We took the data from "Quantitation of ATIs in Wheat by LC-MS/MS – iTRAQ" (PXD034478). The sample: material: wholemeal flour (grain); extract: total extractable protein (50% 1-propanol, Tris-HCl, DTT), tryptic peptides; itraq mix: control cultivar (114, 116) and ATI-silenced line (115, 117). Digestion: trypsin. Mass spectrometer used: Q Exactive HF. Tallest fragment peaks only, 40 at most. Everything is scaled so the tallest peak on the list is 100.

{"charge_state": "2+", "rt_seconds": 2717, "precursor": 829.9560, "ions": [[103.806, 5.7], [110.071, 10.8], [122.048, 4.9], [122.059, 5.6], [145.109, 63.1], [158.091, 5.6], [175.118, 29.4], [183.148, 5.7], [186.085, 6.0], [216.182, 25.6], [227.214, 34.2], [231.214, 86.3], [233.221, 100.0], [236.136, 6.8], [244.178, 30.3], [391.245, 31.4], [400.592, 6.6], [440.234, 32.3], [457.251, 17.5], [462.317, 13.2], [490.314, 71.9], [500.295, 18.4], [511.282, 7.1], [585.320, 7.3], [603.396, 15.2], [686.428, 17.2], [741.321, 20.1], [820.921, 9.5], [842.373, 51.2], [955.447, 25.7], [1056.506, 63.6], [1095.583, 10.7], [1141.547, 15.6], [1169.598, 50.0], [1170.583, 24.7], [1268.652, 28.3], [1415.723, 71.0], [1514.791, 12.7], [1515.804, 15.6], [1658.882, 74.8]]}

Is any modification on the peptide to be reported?
Yes, list an iTRAQ 4-plex tag on the N-terminus.

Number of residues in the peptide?
Peptide length = 13 residues.

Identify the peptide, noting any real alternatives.
(itraq4)-VFVLTLTGEDQHR (99%)

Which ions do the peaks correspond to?
110.071 imm H, 145.109 tag ion, 158.091 y1-NH3, 175.118 y1, 216.182 a1, 244.178 b1, 391.245 b2, 440.234 y3, 462.317 a3, 490.314 b3, 603.396 b4, 686.428 b5-H2O, 741.321 y6, 842.373 y7, 955.447 y8, 1056.506 y9, 1169.598 y10, 1268.652 y11, 1415.723 y12

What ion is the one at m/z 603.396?
The peak at m/z 603.396 is assigned to b4, which represents the first 4 residues (VFVL), charge 1+.